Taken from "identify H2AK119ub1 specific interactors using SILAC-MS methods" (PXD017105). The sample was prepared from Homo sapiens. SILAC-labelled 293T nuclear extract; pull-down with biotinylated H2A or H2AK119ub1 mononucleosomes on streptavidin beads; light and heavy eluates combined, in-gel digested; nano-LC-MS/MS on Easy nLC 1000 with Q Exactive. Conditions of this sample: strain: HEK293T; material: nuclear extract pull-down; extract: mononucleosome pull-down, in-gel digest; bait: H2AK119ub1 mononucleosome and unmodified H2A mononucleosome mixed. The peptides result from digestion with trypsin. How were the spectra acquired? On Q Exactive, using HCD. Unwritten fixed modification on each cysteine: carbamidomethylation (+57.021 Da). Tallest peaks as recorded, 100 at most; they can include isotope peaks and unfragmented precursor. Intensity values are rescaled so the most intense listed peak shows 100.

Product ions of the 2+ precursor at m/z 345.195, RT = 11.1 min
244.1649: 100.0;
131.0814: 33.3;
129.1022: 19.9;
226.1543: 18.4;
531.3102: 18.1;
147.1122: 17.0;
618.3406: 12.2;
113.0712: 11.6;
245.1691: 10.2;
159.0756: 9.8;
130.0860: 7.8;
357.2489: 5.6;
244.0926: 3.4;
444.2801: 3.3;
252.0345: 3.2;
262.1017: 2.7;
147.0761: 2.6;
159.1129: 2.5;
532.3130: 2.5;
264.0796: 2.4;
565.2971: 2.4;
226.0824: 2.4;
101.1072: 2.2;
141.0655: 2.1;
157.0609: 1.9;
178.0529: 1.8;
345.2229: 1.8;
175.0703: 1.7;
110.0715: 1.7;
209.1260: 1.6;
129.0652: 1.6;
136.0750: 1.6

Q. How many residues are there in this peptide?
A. 7 residues long.

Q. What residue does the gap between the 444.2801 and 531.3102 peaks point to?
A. Peak-to-peak difference 87.0301; matches serine (S), residue mass 87.0320.

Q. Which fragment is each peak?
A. y1 +K 147.11, y2 +P 244.16, y3 +L 357.25, y4 +S 444.28, y5 +S 531.31, y6 +S 618.34, b2 +AS 159.08, y1-H2O 129.10, y1-NH3 130.09, y2-H2O 226.15, b2-H2O 141.07, a2 131.08, SS-CO internal 147.08, SS-H2O internal 157.06, SS internal 175.07, SSS-H2O internal 244.09, SSS internal 262.10, imm K 101.11, y2 M+1 245.17, y5 M+1 532.31

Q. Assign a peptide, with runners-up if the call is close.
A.
#1 ASSSLPK (99%)

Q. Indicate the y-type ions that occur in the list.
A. y1, y2, y3, y4, y5 and y6.

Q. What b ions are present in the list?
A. b2.

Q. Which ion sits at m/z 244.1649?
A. For m/z 244.1649, the assignment is y2: the last 2 residues (PK), charge 1+.

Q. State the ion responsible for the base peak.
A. Identity of m/z 244.1649: y2 - the last 2 residues (PK), charge 1+.